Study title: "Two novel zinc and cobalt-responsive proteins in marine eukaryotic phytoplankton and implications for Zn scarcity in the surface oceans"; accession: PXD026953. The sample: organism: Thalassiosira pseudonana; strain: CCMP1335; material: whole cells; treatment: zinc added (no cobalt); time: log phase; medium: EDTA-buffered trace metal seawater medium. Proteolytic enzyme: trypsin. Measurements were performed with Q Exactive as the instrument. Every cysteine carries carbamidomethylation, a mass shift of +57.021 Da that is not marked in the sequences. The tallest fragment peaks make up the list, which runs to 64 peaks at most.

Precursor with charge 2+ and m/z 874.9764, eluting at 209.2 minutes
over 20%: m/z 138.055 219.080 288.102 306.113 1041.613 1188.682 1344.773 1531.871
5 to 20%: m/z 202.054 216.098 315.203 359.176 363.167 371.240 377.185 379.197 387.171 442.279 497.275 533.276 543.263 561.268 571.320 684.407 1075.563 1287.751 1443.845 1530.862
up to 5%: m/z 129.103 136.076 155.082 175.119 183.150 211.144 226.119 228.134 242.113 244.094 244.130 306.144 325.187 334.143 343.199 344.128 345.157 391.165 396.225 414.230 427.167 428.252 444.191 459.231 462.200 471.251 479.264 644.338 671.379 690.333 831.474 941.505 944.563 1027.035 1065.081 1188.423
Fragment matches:
- y1, 175.119
- y3, 371.240
- y4, 442.279
- y5, 571.320
- y6, 684.407
- y7, 831.474
- y8, 944.563
- y9, 1041.613
- y10, 1188.682
- y11, 1287.751
- y12, 1344.773
- y13, 1443.845
- y14, 1530.862
- b2, 219.080
- b3, 306.113
- b5, 462.200
- b6, 561.268
- b2-CH4SO, 155.082
- b3-CH4SO, 242.113
- b3-H2O, 288.102
- b4-H2O, 387.171
- b5-H2O, 444.191
- b6-CH4SO, 497.275
- b6-H2O, 543.263
- b7-CH4SO, 644.338
- b7-H2O, 690.333
- a6, 533.276
- internal-PL-CO, 183.150
- internal-PL, 211.144
- internal-SVG-H2O, 226.119
- internal-SVG, 244.130
- internal-M[Oxidation]SV, 334.143
- internal-SVGV, 343.199
- internal-M[Oxidation]SVG, 391.165
- internal-PLFLEA, 671.379
- y14 M+1, 1531.871
Top candidate: AM[Oxidation]SVGVFPLFLEAPVR [0.99]
Modifications: oxidation on M2
Elemental formula: C82H129N19O21S
Monoisotopic mass: 1747.9331 Da
Intensity explained: 77%
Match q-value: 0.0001
Order taken from the database: A1-M2, P14-V15